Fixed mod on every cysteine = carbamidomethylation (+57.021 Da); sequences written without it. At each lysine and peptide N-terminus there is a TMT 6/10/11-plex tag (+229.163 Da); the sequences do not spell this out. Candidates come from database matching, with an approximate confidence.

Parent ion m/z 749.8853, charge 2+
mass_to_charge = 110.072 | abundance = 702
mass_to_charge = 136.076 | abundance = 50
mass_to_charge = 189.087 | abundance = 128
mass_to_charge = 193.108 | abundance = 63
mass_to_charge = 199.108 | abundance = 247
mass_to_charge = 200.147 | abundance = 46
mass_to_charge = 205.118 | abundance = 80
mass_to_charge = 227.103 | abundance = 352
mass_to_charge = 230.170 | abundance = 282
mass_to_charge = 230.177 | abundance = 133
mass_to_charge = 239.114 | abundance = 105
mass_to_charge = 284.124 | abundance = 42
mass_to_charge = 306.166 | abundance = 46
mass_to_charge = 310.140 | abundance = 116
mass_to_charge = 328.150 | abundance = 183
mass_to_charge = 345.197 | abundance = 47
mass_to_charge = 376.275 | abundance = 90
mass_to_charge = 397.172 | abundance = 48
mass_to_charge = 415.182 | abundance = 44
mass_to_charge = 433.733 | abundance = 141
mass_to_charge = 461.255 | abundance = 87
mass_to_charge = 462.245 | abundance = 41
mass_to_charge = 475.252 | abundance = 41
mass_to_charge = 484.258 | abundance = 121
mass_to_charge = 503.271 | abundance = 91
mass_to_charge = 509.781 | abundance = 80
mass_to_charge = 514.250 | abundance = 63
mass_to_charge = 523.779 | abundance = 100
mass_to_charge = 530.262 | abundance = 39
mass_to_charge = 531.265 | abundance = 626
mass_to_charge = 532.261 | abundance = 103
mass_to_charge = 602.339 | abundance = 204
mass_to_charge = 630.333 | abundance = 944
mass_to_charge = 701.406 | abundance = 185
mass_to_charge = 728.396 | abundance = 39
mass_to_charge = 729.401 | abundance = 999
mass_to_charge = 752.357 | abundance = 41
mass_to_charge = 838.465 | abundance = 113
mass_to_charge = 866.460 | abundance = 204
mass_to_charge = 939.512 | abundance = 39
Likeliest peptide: N[+0.9840]GEVVHTPETSV
Reliability: secure
Other contenders: none found
Calculated monoisotopic mass: 1497.7514 Da; Share of listed intensity explained: 89%; Backbone bonds with an ion: 8 of 11; Protein's organism: Homo sapiens; Measured neutral mass: 1497.756 Da
Peak assignments: 110.072 = immonium H | 189.087 = int(TS) | 199.108 = int(TP) | 205.118 = y2 | 227.103 = int(PE) | 230.170 = intact tag | 239.114 = int(HT) | 306.166 = y3 | 310.140 = int(TPE-18) | 328.150 = int(TPE) | 345.197 = b1 | 415.182 = int(PETS) | 433.733 = b6^2+ | 475.252 = b7-18^2+ | 484.258 = b7^2+ | 503.271 = a3 | 514.250 = y5-18 | 523.779 = b8-18^2+ | 531.265 = b3 | 532.261 = y5 | 602.339 = a4 | 630.333 = b4 | 701.406 = a5 | 729.401 = b5 | 752.357 = y7-18 | 838.465 = a6 | 866.460 = b6

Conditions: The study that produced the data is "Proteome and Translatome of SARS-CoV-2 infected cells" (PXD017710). Biological source: Homo sapiens. Recorded for this sample: run type: fraction series; material: cells; fraction: 2. Proteolysis: trypsin. MS instrument: Q Exactive HF | fragmentation: HCD.